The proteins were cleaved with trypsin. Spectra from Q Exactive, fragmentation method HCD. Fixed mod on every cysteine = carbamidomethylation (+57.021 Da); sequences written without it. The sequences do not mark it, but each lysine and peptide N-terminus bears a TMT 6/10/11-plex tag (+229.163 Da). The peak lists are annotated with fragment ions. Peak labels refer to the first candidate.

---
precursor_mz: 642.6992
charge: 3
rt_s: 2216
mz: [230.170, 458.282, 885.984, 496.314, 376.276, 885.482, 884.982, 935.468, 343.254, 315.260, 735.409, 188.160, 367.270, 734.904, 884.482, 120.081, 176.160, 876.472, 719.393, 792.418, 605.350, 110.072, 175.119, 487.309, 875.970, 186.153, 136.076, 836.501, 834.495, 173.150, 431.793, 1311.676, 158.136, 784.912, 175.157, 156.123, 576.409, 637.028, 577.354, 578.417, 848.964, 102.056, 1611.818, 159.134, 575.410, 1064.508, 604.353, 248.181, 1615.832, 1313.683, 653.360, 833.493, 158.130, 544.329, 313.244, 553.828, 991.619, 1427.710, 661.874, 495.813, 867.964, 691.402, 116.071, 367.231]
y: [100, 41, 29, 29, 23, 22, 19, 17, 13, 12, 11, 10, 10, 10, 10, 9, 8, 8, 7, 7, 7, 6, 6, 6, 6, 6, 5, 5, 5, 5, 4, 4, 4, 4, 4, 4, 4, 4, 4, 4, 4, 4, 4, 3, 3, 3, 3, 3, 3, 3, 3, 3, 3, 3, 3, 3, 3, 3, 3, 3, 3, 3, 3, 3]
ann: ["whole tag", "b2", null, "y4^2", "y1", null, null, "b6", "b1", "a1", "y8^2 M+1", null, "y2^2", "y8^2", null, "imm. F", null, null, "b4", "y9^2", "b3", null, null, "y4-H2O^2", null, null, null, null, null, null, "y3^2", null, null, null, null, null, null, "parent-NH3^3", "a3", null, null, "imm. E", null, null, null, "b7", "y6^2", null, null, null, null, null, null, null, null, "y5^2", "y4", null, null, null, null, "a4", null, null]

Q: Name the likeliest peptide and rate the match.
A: LDFNTDEEKK - 99%

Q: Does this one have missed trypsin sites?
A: 1, located after K9.